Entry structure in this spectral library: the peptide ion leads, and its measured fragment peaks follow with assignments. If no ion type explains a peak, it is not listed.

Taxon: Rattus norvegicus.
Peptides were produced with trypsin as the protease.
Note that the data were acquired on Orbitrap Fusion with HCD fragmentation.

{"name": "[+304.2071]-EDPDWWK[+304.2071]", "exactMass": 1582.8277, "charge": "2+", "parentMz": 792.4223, "peak_list": [[159.092, 10, "immonium W"], [185.092, 2, "internal DP-CO"], [213.087, 6, "internal DP"], [305.214, 18, "cleaved tag"], [328.114, 3, "internal DPD"], [399.166, 10, "internal PDW"], [406.262, 12, "a1+"], [434.257, 25, "b1+"], [451.320, 52, "y1+"], [514.192, 3, "internal DPDW"], [549.284, 100, "b2+"], [585.244, 2, "internal PDWW"], [637.399, 27, "y2+"], [761.363, 35, "b4+"], [823.478, 28, "y3+"], [919.449, 5, "a5+"], [938.503, 3, "y4+"], [947.443, 9, "b5+"], [1017.550, 2, "y5-H2O+"], [1035.558, 23, "y5+"], [1105.524, 3, "a6+"], [1133.521, 2, "b6+"], [1150.587, 2, "y6+"]]}
P(correct): 99%

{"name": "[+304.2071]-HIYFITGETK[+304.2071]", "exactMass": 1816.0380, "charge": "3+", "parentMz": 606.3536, "peak_list": [[120.081, 22, "immonium F"], [136.076, 50, "immonium Y"], [141.066, 1, "internal TG-H2O"], [159.076, 5, "internal TG"], [187.071, 3, "internal GE"], [187.144, 1, "internal IT-CO"], [215.139, 2, "internal IT"], [221.640, 10, "b1++"], [233.165, 7, "internal FI-CO"], [249.160, 2, "internal IY-CO"], [261.159, 2, "internal FI"], [270.108, 1, "internal TGE-H2O"], [277.155, 2, "internal IY"], [278.182, 28, "b2++"], [283.144, 8, "internal YF-CO"], [288.119, 2, "internal TGE"], [305.214, 8, "cleaved tag"], [311.138, 3, "internal YF"], [359.714, 38, "b3++"], [414.278, 16, "a1+"], [433.248, 6, "b4++"], [442.273, 100, "b1+"], [451.320, 23, "y1+"], [527.362, 7, "a2+"], [531.308, 1, "b6-H2O++"], [534.357, 1, "y2-H2O+"], [552.367, 21, "y2+"], [555.357, 56, "b2+"], [663.400, 2, "y3-H2O+"], [681.410, 5, "y3+"], [690.425, 5, "a3+"], [718.420, 20, "b3+"], [738.431, 12, "y4+"], [821.468, 2, "y5-H2O+"], [837.494, 3, "a4+"], [839.479, 9, "y5+"], [865.489, 6, "b4+"]]}
P(correct): 99%

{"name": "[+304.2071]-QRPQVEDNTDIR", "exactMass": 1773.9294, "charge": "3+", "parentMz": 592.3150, "peak_list": [[157.108, 2, "y1-H2O+"], [158.092, 7, "y1-NH3+"], [175.119, 39, "y1+"], [226.118, 4, "internal PQ"], [270.192, 2, "y2-H2O+"], [271.176, 9, "y2-NH3+"], [288.203, 100, "y2+"], [305.214, 4, "cleaved tag"], [407.746, 1, "b4++"], [433.273, 8, "b1+"], [521.802, 2, "b6++"], [572.348, 6, "b2-NH3+"], [579.315, 6, "b7++"], [618.320, 6, "y5+"], [636.338, 3, "b8++"], [733.346, 2, "y6+"], [735.368, 1, "b10-H2O++"], [744.374, 6, "b10++"], [797.457, 2, "b4-NH3+"], [862.390, 1, "y7+"], [961.457, 2, "y8+"], [1186.570, 3, "y10+"]]}
P(correct): 99%

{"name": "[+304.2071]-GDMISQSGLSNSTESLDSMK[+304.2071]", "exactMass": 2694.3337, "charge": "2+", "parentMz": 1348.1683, "peak_list": [[305.214, 11, "cleaved tag"], [362.236, 13, "b1+"], [451.319, 49, "y1+"], [477.263, 100, "b2+"], [582.361, 13, "y2+"], [608.303, 60, "b3+"], [669.392, 45, "y3+"], [693.392, 15, "a4+"], [721.387, 22, "b4+"], [784.417, 14, "y4+"], [808.417, 9, "b5+"], [897.500, 7, "y5+"], [908.480, 6, "a6+"], [936.476, 11, "b6+"], [1023.507, 9, "b7+"], [1080.534, 7, "b8+"]]}
P(correct): 99%